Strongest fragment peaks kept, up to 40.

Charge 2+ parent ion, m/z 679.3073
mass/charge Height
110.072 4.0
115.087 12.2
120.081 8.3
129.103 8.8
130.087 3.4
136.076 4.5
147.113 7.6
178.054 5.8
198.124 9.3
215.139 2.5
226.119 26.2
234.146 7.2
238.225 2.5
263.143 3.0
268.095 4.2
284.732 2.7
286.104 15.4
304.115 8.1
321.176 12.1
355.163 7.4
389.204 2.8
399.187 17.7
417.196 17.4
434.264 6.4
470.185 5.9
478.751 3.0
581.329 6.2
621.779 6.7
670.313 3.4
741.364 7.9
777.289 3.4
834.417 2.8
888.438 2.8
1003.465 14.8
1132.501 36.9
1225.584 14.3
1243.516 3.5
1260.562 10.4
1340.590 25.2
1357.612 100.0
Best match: PQEDFC[Carbamidomethyl]FLSSK
P(correct): 0.99
Modifications: carbamidomethylation on C6
Elemental formula: C60H88N14O20S
Mass error: -1.4 ppm
Share of listed intensity explained: 67%
Protein: Zinc finger CCCH-type antiviral protein 1 (ZC3HAV1, Q7Z2W4)
Species: Homo sapiens
Stretches of unproven order: none
Ion assignments: 147.113 -> y1 +K, 234.146 -> y2 +S, 321.176 -> y3 +S, 434.264 -> y4 +L, 581.329 -> y5 +F, 741.364 -> y6 +C[Carbamidomethyl], 888.438 -> y7 +F, 1003.465 -> y8 +D, 1132.501 -> y9 +E, 1260.562 -> y10 +Q, 226.119 -> b2 +PQ, 355.163 -> b3 +E, 470.185 -> b4 +D, 777.289 -> b6 +FC[Carbamidomethyl], 129.103 -> y1-H2O, 130.087 -> y1-NH3, 1243.516 -> y10-NH3, 621.779 -> y10-H2O++, 198.124 -> a2, 670.313 -> precursor-H2O++, 1357.612 -> precursor, 120.081 -> Imm-F

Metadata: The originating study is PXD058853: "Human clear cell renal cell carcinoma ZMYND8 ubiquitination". Taxonomy: Homo sapiens. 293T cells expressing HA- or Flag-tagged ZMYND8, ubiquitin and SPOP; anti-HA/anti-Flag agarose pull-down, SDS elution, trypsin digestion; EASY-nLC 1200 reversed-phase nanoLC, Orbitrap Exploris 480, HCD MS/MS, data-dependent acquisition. Recorded for this sample: strain: HEK293T; material: cell lysate immunoprecipitate; genotype: overexpression of tagged ZMYND8, ubiquitin and SPOP. Digestion: trypsin. Multiply charged fragments may be listed at their singly charged m/z, since the data were charge-deconvoluted.